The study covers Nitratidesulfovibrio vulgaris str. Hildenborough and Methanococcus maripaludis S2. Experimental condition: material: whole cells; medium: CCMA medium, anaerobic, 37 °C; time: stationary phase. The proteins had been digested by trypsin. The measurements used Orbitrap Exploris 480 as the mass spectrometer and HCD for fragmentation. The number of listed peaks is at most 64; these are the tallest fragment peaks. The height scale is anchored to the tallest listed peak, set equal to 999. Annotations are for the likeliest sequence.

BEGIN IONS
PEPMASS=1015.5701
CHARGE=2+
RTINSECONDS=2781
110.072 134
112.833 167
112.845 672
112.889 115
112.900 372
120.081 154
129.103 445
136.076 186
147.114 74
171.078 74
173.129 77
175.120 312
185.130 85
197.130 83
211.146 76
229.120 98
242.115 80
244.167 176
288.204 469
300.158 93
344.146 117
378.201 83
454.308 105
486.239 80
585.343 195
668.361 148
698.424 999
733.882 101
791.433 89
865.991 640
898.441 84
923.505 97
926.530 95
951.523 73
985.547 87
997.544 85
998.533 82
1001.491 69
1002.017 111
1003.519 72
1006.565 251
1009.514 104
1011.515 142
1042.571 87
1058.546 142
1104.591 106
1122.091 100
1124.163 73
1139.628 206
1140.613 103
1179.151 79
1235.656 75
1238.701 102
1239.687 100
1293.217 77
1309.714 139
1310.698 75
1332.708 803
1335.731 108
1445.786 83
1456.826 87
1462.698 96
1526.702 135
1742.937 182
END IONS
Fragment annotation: 175.120 -> y(1), 288.204 -> y(2), 585.343 -> y(5), 698.424 -> y(6), 926.530 -> y(8), 1239.687 -> y(11), 865.991 -> y(15)++, 923.505 -> y(16)++, 185.130 -> b(2), 300.158 -> b(3), 791.433 -> b(7), 1104.591 -> b(10), 1332.708 -> b(12), 1445.786 -> b(13), 1742.937 -> b(16), 1006.565 -> p-H2O++, 211.146 -> int. IP, 229.120 -> int. DL
Putative peptide: LADLVKEALELDIPAELR, carrying a sodium ion in place of a proton (+21.982 Da) at an undetermined site, 40%